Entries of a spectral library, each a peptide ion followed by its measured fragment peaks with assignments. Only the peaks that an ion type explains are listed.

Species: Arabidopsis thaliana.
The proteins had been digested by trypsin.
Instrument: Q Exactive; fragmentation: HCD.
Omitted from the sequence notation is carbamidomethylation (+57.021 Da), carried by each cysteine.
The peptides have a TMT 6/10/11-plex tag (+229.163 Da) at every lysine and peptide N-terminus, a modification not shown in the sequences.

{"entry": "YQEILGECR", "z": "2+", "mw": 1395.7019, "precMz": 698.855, "data": [[112.086,89,"imm R-NH3"],[133.042,99,"imm C(cam)"],[136.075,86,"imm Y"],[158.091,81,"y1-NH3"],[175.118,312,"y1"],[230.169,999,"tag ion"],[318.122,169,"y2-NH3"],[335.148,353,"y2"],[365.233,84,"a1"],[393.230,138,"b1"],[650.330,285,"b3"],[747.375,81,"y6"],[763.409,156,"b4"]]}
Confidence: 0.99

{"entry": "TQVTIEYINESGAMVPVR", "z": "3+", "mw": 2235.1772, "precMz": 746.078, "data": [[136.078,932,"imm Y"],[169.137,65,"VP-CO internal"],[175.122,236,"y1"],[197.132,74,"VP internal"],[216.101,78,"SGA internal"],[226.087,66,"NE-H2O internal"],[230.173,162,"tag ion"],[244.097,111,"NE internal"],[354.219,211,"y3-NH3"],[371.246,450,"y3"],[459.282,186,"b2"],[470.317,140,"y4"],[530.358,70,"a3"],[558.354,256,"b3"],[601.359,143,"y5"],[641.393,216,"b4-H2O"],[659.403,513,"b4"],[672.400,87,"y6"],[729.420,329,"y7"],[754.478,74,"b5-H2O"],[772.489,353,"b5"],[816.453,394,"y8"],[873.538,78,"a6"],[901.534,999,"b6"],[945.498,160,"y9"],[1036.606,70,"a7"],[1042.524,85,"y10-NH3"],[1059.540,366,"y10"],[1064.599,394,"b7"],[1172.634,63,"y11"],[1177.688,78,"b8"]]}
Confidence: 0.99

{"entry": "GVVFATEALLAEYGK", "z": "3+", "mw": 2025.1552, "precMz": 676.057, "data": [[120.080,670,"imm F"],[136.076,999,"imm Y"],[230.168,455,"tag ion"],[376.275,667,"y1"],[433.297,933,"y2"],[596.356,518,"y3"],[632.393,315,"b4"],[703.433,574,"b5"],[725.404,466,"y4"],[786.471,485,"b6-H2O"],[796.440,477,"y5"],[1004.553,650,"b8"]]}
Confidence: 0.99

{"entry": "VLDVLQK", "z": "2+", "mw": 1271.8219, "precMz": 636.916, "data": [[230.169,999,"tag ion"],[301.242,145,"a1"],[329.237,224,"b1"],[376.274,277,"y1"],[442.321,69,"b2"],[504.334,100,"y2"],[557.348,227,"b3"],[617.416,107,"y3"],[656.418,73,"b4"],[716.483,57,"y4"]]}
Confidence: 0.99

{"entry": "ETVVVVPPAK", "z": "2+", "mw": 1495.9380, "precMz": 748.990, "data": [[230.174,533,"tag ion"],[331.224,68,"a1"],[359.218,120,"b1"],[376.283,309,"y1"],[447.320,58,"y2"],[460.267,195,"b2"],[541.332,48,"b3-H2O"],[544.378,142,"y3"],[559.339,279,"b3"],[641.429,999,"y4"],[658.410,434,"b4"],[740.500,113,"y5"],[757.479,501,"b5"],[839.573,53,"y6"],[856.541,272,"b6"]]}
Confidence: 0.99